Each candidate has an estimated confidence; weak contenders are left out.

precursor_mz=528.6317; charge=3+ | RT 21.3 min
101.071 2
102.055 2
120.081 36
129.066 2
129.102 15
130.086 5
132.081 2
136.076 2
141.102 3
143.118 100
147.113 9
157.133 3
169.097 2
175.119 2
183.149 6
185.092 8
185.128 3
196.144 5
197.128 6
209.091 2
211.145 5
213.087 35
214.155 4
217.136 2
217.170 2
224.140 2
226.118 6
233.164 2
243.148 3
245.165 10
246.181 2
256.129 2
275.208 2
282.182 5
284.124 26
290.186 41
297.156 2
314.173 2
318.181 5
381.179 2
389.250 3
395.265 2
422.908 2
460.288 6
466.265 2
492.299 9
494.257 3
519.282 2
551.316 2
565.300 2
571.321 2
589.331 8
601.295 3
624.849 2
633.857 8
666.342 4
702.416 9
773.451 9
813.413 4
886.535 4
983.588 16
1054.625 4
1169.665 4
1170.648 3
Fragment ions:
147.113 → y1 +K
275.208 → y2 +K
389.250 → y3 +N
460.288 → y4 +A
589.331 → y5 +E
702.416 → y6 +L
773.451 → y7 +A
886.535 → y8 +L
983.588 → y9 +P
492.299 → y9 2+
1054.625 → y10 +A
633.857 → y12 2+ +PD
422.908 → y12 3+
318.181 → b2 +[Carbamidomethyl]-LF
601.295 → b5 +PDA
129.102 → y1-H2O
130.086 → y1-NH3
571.321 → y5-H2O
624.849 → y12-H2O 2+
143.118 → a1
290.186 → a2
141.102 → int. AP-CO
157.133 → int. LA-CO
169.097 → int. AP
183.149 → int. PL-CO
185.092 → int. PD-CO
185.128 → int. LA
211.145 → int. PL
213.087 → int. PD
282.182 → int. APL
284.124 → int. PDA
314.173 → int. ALE
381.179 → int. PDAP
395.265 → int. PLAL
565.300 → int. PDAPLA
102.055 → E immonium
120.081 → F immonium
Peptide: [Carbamidomethyl]-LFPDAPLALEANKK (favoured, 70%) or anything else (outside chance, 30%)

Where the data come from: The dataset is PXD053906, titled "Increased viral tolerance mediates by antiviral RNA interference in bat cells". Organism(s): Pteropus alecto. The study asks whether bat cells use antiviral RNA interference and how Dicer and pattern-recognition receptors such as RIG-I engage viral double-stranded RNA. Bat kidney cells (PaKi) were infected with Sindbis virus, and dsRNA-bound proteins were pulled down with the J2 anti-dsRNA antibody or control IgG, in triplicate, for proteomic comparison. The sample: strain: PaKi (bat kidney cell line); material: cell lysate immunoprecipitate; treatment: Sindbis virus (SINV-GFP) infection; dose: MOI 0.5; time: 24 h post infection; extract: J2 anti-dsRNA antibody pull-down. Proteolytic enzyme: trypsin. MS2 spectra: HCD, acquired on Q Exactive HF.